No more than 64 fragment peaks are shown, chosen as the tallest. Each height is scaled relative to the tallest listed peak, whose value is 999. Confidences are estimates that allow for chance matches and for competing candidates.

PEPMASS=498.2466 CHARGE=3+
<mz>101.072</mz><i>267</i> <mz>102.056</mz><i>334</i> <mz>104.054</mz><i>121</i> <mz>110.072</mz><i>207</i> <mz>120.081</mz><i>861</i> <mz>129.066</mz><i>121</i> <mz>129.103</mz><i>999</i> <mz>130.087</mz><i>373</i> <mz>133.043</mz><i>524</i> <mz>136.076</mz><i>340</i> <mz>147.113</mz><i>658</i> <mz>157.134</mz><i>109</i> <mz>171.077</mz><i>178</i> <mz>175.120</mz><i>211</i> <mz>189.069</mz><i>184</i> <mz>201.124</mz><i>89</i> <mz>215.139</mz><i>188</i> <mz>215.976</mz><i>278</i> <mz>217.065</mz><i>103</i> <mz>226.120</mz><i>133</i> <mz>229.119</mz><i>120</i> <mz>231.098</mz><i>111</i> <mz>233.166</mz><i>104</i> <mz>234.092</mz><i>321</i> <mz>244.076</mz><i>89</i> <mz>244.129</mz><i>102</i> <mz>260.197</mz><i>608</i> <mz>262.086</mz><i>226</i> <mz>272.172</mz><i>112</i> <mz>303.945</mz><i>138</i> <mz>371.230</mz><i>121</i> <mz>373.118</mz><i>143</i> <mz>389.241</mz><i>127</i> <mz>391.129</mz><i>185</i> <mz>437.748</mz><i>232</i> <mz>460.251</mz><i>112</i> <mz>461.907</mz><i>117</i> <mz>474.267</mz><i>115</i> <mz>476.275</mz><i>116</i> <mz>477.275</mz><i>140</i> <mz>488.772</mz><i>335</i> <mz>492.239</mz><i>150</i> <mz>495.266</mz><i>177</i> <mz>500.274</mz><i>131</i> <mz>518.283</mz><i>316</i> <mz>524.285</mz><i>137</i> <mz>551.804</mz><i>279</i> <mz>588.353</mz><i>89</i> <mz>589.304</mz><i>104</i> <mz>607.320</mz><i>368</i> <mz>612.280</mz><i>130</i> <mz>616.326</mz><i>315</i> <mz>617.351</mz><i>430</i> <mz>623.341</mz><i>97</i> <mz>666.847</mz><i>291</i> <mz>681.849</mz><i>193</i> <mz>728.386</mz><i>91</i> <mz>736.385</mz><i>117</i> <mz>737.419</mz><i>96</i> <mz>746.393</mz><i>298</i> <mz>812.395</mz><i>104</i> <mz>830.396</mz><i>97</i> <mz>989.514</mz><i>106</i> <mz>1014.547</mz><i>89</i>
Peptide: C[+57.0215]TELDKEVEELK, almost certain, 99%
Molecular formula: C62H105N15O25S; Precursor mass error: +3.5 ppm; Protein's organism: Mus musculus; Observed mass: 1491.718 Da
Fragment assignments:
y1 147.113
y2 260.197
y3 389.241
y4 518.283
y5 617.351
y6 746.393
y7^2 437.748
y8 989.514
y8^2 495.266
y9^2 551.804
y10^2 616.326
y11^2 666.847
b2 262.086
b3 391.129
y1-H2O 129.103
y1-NH3 130.087
y3-H2O 371.230
y4-H2O 500.274
y6-H2O 728.386
y10-H2O^2 607.320
b2-H2O 244.076
b3-H2O 373.118
a1 133.043
a2 234.092
parent-H2O^3 492.239
internal LD-CO 201.124
internal LD 229.119
internal TE 231.098
internal DK 244.129
imm. E 102.056

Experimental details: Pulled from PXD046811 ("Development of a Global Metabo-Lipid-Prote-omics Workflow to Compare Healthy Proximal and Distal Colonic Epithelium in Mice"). The biological material was derived from Mus musculus. Digestion was done with trypsin. Mass spectrometer Q Exactive HF-X, fragmentation HCD.